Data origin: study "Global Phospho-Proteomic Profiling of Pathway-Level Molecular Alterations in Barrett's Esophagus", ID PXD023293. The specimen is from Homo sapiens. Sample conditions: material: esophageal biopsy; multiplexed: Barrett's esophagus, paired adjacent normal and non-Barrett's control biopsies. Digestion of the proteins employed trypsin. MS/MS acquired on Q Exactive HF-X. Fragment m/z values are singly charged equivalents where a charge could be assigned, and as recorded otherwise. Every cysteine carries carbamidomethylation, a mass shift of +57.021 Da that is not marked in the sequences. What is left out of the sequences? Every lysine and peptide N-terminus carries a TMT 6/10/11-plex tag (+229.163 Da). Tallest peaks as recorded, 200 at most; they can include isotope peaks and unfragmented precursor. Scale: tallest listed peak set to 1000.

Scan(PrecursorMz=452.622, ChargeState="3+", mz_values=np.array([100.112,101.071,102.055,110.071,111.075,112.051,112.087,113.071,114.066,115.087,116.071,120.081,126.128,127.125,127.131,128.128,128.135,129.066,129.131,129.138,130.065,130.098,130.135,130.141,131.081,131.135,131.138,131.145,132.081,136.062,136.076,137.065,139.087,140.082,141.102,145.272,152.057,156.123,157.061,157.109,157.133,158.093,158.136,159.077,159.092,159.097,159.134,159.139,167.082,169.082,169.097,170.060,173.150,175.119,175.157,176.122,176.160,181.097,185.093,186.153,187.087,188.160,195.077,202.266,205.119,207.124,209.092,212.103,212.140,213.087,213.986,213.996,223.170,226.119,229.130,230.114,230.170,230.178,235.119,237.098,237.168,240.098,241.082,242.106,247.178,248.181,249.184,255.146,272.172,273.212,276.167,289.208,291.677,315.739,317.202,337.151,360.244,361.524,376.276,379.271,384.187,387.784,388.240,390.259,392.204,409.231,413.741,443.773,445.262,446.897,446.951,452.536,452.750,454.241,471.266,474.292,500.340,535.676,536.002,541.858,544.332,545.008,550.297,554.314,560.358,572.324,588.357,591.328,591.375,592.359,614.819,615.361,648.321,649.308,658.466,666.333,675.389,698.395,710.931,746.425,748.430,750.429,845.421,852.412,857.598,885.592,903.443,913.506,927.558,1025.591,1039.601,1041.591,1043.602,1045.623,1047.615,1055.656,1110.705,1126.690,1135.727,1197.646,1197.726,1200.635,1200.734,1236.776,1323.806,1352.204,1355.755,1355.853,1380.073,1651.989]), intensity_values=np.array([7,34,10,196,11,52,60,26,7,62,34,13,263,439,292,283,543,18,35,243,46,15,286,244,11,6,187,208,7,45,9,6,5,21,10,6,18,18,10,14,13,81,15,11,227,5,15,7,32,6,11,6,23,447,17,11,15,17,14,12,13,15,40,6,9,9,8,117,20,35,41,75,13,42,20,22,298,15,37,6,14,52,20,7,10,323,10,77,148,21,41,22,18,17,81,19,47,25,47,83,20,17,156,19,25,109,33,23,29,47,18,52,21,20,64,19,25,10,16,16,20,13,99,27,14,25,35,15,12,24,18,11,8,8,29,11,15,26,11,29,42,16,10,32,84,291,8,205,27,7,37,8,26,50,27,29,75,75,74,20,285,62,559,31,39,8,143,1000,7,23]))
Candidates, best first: {"AKVQPQAR": "99%"}
Mods: only the fixed ones
Matched intensity: 51%
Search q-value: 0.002
Protein match: Carboxypeptidase N catalytic chain (CPN1, P15169)
Position in protein: 437-444
Protein's organism: Homo sapiens
Neutral mass: 1354.844 Da
Explained peaks: Imm-Q at 101.071; Imm-R-NH3 at 112.087; reporter at 126.128; reporter at 127.125; reporter at 127.131; reporter at 128.128; reporter at 128.135; reporter at 129.131; reporter at 129.138; reporter at 130.135; reporter at 130.141; reporter at 131.135; reporter at 131.138; reporter at 131.145; y(1)-H2O at 157.109; y(1)-NH3 at 158.093; y(1) at 175.119; y(1) isotope at 176.122; y(2)-NH3 at 229.130; tag ion at 230.170; a(1) at 273.212; b(3)++ at 379.271; precursor-NH3+++ at 446.951; y(4)-NH3 at 454.241; y(4) at 471.266; b(7)++ at 591.375; b(2) at 658.466; y(6) at 698.395; a(4) at 857.598; b(4) at 885.592; y(7) at 1055.656; b(6) at 1110.705; precursor at 1355.853